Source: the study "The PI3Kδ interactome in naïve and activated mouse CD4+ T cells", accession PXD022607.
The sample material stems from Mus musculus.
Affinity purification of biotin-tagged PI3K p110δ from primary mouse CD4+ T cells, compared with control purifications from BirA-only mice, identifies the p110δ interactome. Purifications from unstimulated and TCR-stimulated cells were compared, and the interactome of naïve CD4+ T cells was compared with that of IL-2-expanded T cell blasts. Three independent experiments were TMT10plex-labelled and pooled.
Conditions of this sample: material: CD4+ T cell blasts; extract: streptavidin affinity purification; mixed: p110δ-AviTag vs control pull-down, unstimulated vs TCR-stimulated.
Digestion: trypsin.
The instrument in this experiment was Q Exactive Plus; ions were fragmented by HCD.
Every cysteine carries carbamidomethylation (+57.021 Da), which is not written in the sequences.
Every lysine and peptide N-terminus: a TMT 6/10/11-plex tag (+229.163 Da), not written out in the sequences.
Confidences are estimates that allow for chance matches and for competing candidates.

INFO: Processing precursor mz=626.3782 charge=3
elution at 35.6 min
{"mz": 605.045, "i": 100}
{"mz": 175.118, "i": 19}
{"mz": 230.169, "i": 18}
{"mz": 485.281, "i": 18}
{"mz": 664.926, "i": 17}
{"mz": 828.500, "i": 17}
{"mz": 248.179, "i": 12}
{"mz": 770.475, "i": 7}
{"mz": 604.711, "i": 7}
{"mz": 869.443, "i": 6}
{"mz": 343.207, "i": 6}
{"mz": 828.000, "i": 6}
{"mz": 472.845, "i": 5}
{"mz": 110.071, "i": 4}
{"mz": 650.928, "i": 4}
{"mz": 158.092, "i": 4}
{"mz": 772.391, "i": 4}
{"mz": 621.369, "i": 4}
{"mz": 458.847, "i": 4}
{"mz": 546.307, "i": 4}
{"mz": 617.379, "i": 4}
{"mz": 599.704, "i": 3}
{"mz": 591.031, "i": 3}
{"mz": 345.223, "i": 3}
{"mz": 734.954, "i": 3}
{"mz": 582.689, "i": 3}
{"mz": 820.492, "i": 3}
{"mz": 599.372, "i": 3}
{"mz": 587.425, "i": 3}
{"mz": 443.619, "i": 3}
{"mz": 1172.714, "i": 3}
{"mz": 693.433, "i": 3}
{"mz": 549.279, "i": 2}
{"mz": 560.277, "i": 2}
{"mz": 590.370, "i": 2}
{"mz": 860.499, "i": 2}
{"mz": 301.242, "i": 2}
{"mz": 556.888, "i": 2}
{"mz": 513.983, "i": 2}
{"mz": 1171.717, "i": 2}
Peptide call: KKPATDGM(+15.99)AVR (prob. 99%)
Mods: oxidation on M8
Elemental formula: C73[13C]12H148N19[15N]3O22S
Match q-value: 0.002
Protein match: Histone deacetylase complex subunit SAP130 (Sap130, Q8BIH0)
Protein positions: 647-657
Organism: Mus musculus
Stretches of unproven order: P3-A4, T5-D6, A9-V10
What each peak is:
{"mz": 605.045, "i": 100} = prec-CH4SO+++
{"mz": 175.118, "i": 19} = y1
{"mz": 230.169, "i": 18} = whole tag
{"mz": 485.281, "i": 18} = y5-CH4SO
{"mz": 664.926, "i": 17} = b6++
{"mz": 828.500, "i": 17} = n/a
{"mz": 248.179, "i": 12} = n/a
{"mz": 770.475, "i": 7} = n/a
{"mz": 604.711, "i": 7} = n/a
{"mz": 869.443, "i": 6} = y9-CH4SO
{"mz": 343.207, "i": 6} = n/a
{"mz": 828.000, "i": 6} = n/a
{"mz": 472.845, "i": 5} = b2++
{"mz": 110.071, "i": 4} = n/a
{"mz": 650.928, "i": 4} = n/a
{"mz": 158.092, "i": 4} = y1-NH3
{"mz": 772.391, "i": 4} = y8-CH4SO
{"mz": 621.369, "i": 4} = n/a
{"mz": 458.847, "i": 4} = n/a
{"mz": 546.307, "i": 4} = n/a
{"mz": 617.379, "i": 4} = n/a
{"mz": 599.704, "i": 3} = n/a
{"mz": 591.031, "i": 3} = n/a
{"mz": 345.223, "i": 3} = y3
{"mz": 734.954, "i": 3} = n/a
{"mz": 582.689, "i": 3} = n/a
{"mz": 820.492, "i": 3} = n/a
{"mz": 599.372, "i": 3} = n/a
{"mz": 587.425, "i": 3} = b1
{"mz": 443.619, "i": 3} = n/a
{"mz": 1172.714, "i": 3} = n/a
{"mz": 693.433, "i": 3} = b7++
{"mz": 549.279, "i": 2} = y5
{"mz": 560.277, "i": 2} = n/a
{"mz": 590.370, "i": 2} = n/a
{"mz": 860.499, "i": 2} = n/a
{"mz": 301.242, "i": 2} = n/a
{"mz": 556.888, "i": 2} = b4++
{"mz": 513.983, "i": 2} = n/a
{"mz": 1171.717, "i": 2} = n/a